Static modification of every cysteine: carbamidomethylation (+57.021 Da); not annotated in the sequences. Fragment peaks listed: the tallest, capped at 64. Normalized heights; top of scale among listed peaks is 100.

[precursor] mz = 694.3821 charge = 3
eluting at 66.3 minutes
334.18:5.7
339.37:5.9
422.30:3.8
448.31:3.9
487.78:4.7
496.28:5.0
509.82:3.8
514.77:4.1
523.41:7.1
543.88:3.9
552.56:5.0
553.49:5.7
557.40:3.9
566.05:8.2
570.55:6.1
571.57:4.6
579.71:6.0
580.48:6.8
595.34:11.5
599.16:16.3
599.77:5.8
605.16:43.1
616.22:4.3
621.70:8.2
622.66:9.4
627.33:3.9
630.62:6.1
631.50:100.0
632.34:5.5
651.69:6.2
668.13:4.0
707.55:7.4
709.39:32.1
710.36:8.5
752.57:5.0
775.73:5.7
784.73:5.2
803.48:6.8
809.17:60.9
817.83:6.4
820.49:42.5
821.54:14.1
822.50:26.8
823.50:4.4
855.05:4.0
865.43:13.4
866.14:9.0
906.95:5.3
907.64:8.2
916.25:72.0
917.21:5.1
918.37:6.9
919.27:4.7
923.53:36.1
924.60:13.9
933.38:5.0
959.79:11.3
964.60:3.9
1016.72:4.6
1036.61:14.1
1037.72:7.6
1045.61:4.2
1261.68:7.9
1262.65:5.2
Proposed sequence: YSTINKIPQLTLNFSDVK, 99%
PTMs: none
Calculated mass: 2080.1205 Da
Residues whose order the peaks leave open: N5-K6, P8-Q9, S15-K18
Marked peaks: y11^2 (631.50); y16^2 (916.25); y14^2 (809.17); b7 (820.49); y8 (923.53); y6 (709.39); y7 (822.50); b7+i (821.54); y9 (1036.61); y8+i (924.60); y15^2 (865.43); y5 (595.34); y17^2 (959.79); y6+i (710.36); y11 (1261.68); y9+i (1037.72); b6 (707.55); b9^2 (523.41); b7-17 (803.48); b11^2 (630.62); b3-18 (334.18); y11+i (1262.65); y7+i (823.50); b9 (1045.61); y4 (448.31)

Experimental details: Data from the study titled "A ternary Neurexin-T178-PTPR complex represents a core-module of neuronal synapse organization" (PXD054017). Species listed for the study: Mus musculus and Rattus norvegicus. Multi-epitope affinity purifications with many antibodies against synaptic proteins, using solubilized mouse brain membranes, were analysed by label-free MS to map trans-synaptic protein networks; IgG and target-knockout APs serve as negative controls. Knockdown of the tetraspanin T178B in cultured neurons tested its role in the Neurexin-T178-PTPR core module. Recorded for this sample: material: brain membrane fraction; treatment: affinity purification with anti-TAFA1; method: Orbitrap Elite, CID top10. The digestion used trypsin. Tandem mass spectra were obtained by CID. MS2 resolution: low (0.5 m/z tolerance).